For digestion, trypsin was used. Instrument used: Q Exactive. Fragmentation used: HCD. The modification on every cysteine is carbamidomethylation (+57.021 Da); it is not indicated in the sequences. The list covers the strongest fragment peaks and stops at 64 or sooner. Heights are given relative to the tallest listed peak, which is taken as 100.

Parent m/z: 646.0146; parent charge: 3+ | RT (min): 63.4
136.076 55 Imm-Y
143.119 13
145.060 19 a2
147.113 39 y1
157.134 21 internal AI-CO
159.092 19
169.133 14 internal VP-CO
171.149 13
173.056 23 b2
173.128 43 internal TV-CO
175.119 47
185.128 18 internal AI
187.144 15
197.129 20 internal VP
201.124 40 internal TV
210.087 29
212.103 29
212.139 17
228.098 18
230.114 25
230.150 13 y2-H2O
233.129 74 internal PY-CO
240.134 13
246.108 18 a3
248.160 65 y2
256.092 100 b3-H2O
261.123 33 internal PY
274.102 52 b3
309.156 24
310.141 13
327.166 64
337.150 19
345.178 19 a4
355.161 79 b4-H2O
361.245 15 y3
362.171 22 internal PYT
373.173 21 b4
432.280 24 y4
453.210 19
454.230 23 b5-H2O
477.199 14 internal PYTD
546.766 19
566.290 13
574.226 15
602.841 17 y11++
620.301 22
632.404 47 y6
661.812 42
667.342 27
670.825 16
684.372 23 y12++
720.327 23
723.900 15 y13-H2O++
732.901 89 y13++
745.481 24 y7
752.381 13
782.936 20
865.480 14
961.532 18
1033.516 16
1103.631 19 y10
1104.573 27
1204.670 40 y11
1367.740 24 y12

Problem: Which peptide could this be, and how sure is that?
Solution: N(deam)GTVVPYTDDKITVAITK
Match confidence: 98%

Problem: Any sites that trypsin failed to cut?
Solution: n = 1; after K11.